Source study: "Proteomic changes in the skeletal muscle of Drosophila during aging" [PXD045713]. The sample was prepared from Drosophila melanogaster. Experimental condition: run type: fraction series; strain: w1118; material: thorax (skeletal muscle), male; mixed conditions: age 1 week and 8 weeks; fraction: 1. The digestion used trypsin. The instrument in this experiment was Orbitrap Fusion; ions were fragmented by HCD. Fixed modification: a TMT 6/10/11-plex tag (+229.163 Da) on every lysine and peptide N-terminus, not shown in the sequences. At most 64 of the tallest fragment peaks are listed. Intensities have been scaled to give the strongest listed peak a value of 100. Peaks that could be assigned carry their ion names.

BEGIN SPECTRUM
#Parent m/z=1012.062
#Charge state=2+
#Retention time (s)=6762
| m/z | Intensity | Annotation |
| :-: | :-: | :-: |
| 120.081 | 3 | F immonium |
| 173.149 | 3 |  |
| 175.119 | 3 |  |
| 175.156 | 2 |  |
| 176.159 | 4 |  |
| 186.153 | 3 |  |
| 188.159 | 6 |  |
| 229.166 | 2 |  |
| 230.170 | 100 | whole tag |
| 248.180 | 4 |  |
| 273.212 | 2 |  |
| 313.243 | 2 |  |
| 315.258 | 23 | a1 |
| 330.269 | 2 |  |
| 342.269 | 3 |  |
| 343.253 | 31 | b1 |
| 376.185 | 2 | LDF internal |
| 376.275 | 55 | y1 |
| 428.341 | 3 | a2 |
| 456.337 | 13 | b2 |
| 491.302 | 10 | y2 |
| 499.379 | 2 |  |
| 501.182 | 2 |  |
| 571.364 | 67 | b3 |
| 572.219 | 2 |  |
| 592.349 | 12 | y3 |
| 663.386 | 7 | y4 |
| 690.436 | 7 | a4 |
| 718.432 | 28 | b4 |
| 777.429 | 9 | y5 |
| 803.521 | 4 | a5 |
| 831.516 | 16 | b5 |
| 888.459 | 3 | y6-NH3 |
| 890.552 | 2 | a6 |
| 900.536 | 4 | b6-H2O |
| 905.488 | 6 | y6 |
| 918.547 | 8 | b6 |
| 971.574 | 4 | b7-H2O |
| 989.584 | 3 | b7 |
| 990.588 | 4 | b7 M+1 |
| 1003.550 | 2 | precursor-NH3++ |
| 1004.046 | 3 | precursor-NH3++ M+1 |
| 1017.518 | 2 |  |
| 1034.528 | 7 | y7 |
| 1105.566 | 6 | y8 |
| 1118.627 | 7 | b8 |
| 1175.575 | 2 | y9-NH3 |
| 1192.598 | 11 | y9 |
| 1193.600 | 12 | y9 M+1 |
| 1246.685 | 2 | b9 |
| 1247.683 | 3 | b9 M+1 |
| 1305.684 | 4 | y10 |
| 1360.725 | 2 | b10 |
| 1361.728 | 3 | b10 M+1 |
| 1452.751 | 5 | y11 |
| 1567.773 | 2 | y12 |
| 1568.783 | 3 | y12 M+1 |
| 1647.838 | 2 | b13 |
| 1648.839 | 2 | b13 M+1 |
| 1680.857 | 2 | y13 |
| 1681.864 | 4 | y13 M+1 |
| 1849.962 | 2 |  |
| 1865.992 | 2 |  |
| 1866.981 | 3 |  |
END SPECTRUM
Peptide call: ILDFISAEQNATDK
Assignment confidence: very strong
Modifications: only the fixed ones; Matched intensity: 91%; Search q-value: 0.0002; From protein: Muscle-specific protein 300 kDa, isoform G (Msp300, M9MRJ4); Measured neutral mass: 2022.109 Da; Order taken from the database: none